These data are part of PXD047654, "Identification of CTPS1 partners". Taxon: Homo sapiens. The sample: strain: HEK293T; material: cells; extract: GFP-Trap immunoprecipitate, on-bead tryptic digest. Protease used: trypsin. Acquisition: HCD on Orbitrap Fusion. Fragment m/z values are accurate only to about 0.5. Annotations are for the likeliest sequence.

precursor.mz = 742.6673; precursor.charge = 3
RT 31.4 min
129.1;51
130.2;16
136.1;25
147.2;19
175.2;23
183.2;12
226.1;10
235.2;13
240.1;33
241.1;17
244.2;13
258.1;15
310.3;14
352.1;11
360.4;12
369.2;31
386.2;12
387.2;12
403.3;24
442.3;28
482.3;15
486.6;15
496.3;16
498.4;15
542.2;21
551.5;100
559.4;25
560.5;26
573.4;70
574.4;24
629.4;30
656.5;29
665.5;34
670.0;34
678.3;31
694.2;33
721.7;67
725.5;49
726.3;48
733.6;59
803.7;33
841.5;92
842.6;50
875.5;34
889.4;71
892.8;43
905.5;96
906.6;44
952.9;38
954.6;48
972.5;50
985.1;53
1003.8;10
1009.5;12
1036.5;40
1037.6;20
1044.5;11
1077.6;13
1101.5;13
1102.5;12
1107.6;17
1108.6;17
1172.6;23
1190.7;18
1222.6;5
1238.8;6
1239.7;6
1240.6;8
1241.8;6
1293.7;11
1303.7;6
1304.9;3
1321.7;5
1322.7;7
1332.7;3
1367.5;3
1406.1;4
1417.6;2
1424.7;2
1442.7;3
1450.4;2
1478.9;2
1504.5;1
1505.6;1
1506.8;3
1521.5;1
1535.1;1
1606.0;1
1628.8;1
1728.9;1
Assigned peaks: y1 175.2, b2-H2O 240.1, b2 258.1, b3-H2O 369.2, y3-NH3 386.2, b3 387.2, y3 403.3, b4-H2O 482.3, b8^2 486.6, y4-H2O 498.4, b9^2 560.5, y5 573.4, y5+i 574.4, b5 656.5, y9 905.5, y9+i 906.6, b8-H2O 954.6, b8 972.5, y18^2 985.1, y10 1036.5, y10+i 1037.6, b9-H2O 1101.5, y11 1107.6, b10-H2O 1172.6, b10 1190.7, b11-H2O 1303.7, b11 1321.7, b14 1506.8
Assignment: EQEIRMGQM(ox)AMGGAM(ox)GINNR (prob. 75%); EQEIRMGQM(ox)AM(ox)GGAMGINNR (prob. 20%)
These differ only in where the modification sits.
Protein's organism: Homo sapiens